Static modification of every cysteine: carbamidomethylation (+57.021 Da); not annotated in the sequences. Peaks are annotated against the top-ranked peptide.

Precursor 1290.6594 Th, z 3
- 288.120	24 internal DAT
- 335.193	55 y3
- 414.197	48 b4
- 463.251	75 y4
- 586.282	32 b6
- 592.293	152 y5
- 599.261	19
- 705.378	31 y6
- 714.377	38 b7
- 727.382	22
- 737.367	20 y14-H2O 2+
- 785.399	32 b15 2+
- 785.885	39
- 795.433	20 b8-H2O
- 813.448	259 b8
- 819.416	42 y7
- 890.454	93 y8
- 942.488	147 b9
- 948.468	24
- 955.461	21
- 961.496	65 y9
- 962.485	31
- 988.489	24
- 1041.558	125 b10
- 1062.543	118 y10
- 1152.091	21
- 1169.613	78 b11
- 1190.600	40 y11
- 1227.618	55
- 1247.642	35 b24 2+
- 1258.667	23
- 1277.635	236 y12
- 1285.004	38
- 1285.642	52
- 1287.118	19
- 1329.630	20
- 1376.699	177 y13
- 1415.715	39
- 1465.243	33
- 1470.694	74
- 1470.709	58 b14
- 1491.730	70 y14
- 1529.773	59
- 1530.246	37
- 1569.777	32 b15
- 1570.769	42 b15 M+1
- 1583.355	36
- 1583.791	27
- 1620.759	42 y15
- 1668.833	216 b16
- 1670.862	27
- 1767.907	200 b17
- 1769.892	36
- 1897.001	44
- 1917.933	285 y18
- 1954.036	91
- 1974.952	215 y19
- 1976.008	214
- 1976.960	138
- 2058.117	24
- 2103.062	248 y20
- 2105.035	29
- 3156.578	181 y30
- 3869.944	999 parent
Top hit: IQGDATKVEVQGEDVVVKGPSLEDVSQTAANIEQSTK, near certain, 99%
Mods: none; Molecular formula: C163H273N45O63; Calculated monoisotopic mass: 3868.9542 Da; Explained intensity: 78%; Backbone bonds with an ion: 26 of 36; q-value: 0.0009; Source protein: Large ribosomal subunit protein uL6 (rpl6p, A0A060HGG4); Organism: Nitrososphaera viennensis; Observed mass: 3868.956 Da; Residues whose order the peaks leave open: I1-D4, A5-T6, G12-D14, P20-L22, S35-K37

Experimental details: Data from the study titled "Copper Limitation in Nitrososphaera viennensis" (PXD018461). Sample from Nitrososphaera viennensis EN76. Conditions of this sample: strain: EN76; material: cells; treatment: copper limitation (TETA chelator); time: 13 days; extract: TRIzol protein extract. Protease used: trypsin. Instrument: Q Exactive Plus. Fragment peaks have been charge-reduced to 1+ wherever their charge could be determined.